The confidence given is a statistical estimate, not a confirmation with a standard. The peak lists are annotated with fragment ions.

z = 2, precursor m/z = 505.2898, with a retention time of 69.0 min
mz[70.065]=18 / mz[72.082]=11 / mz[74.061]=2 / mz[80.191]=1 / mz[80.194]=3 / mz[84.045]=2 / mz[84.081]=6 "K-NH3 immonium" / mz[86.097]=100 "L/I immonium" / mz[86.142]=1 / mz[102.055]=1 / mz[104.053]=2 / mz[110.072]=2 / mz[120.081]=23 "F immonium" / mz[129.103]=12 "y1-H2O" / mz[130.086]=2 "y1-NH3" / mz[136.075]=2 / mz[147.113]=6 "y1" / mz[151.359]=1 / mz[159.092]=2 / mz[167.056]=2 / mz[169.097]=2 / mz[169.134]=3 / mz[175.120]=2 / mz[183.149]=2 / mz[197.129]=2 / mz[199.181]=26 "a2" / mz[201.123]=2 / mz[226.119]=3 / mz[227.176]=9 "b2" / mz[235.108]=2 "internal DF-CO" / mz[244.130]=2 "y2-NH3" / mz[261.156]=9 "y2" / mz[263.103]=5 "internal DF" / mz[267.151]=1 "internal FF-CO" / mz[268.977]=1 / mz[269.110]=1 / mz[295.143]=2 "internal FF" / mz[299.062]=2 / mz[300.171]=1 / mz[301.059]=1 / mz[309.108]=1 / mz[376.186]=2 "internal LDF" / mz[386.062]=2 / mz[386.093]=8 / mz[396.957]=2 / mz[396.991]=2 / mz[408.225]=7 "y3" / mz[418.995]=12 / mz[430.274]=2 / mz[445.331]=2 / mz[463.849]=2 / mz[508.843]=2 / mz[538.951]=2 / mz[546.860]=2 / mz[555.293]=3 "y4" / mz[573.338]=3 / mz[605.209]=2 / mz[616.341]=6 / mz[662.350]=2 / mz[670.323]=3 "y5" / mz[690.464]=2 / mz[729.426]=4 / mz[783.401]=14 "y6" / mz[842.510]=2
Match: ILLDFFNK (confidence 0.99)
Calculated monoisotopic mass: 1008.5644 Da
Cleavages seen: 6 of 7
Protein match: Arginine deiminase (arcA, A0AAE6IX00)
Location: 104-111

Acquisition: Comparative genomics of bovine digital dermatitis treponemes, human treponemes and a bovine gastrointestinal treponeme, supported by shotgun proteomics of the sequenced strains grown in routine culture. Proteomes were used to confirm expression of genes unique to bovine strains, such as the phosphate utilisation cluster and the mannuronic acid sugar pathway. Experimental condition: organism: Treponema phagedenis; material: cell pellet. Proteolysis: trypsin. MS used: Q Exactive.